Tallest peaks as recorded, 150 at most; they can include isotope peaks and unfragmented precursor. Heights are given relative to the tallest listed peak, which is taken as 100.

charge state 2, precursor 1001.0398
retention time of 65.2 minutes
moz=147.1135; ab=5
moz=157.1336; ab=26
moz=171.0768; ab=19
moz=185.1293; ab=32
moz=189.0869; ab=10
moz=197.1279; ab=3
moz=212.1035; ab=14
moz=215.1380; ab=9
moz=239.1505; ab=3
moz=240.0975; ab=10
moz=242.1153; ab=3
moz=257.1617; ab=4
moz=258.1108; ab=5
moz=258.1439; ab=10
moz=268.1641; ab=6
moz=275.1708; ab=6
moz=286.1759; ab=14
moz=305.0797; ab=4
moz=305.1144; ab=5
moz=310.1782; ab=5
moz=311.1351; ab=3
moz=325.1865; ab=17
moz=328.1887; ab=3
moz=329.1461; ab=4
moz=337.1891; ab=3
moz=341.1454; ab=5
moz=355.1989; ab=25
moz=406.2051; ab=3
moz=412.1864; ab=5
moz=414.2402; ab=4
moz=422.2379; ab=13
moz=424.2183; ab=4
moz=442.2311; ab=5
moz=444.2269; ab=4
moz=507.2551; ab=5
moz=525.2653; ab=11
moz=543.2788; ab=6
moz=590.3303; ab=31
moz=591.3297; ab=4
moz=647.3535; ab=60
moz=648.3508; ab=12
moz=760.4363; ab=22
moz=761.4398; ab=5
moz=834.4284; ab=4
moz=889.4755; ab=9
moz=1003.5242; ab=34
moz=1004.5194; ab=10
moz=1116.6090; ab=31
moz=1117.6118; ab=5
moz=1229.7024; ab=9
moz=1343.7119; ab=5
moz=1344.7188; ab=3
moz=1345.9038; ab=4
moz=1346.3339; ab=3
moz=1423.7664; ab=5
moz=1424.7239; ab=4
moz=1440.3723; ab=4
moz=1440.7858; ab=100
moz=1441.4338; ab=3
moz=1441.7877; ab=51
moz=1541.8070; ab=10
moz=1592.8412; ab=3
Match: ALTSSTPNLLNELGPAFQK
Probability: 99%
Other possibilities: none found
Formula: C89H145N23O29 | Precursor mass error: +3.6 ppm | Explained intensity: 85% | Backbone bonds with an ion: 15 of 18 | Protein's organism: Sordaria macrospora | Observed mass: 2000.065 Da | Order not shown by the fragments: A1-L2, P15-A16
Fragment ions: 147.1135: y(1); 157.1336: a(2); 171.0768: internal TS-H2O; 185.1293: b(2); 189.0869: internal TS; 197.1279: internal LT-H2O; 212.1035: internal PN; 215.1380: internal LT; 257.1617: y(2)-H2O; 258.1439: y(2)-NH3; 268.1641: b(3)-H2O; 275.1708: y(2); 286.1759: b(3); 325.1865: internal PNL; 355.1989: b(4)-H2O; 422.2379: y(3); 442.2311: b(5)-H2O; 444.2269: internal PAFQ; 543.2788: b(6)-H2O; 590.3303: y(5); 591.3297: y(5) 13C; 647.3535: y(6); 648.3508: y(6) 13C; 760.4363: y(7); 761.4398: y(7) 13C; 889.4755: y(8); 1003.5242: y(9); 1004.5194: y(9) 13C; 1116.6090: y(10); 1117.6118: y(10) 13C; 1229.7024: y(11); 1343.7119: y(12); 1344.7188: y(12) 13C; 1423.7664: y(13)-NH3; 1440.7858: y(13); 1441.7877: y(13) 13C; 1541.8070: y(14)

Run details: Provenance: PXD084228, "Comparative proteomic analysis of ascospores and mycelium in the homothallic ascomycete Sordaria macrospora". In terms of species, the sample is from Sordaria macrospora. Experimental condition: genotype: wild type; medium: SWG medium. The sample was digested using trypsin. Instrument used: Q Exactive HF. Fragmentation used: HCD.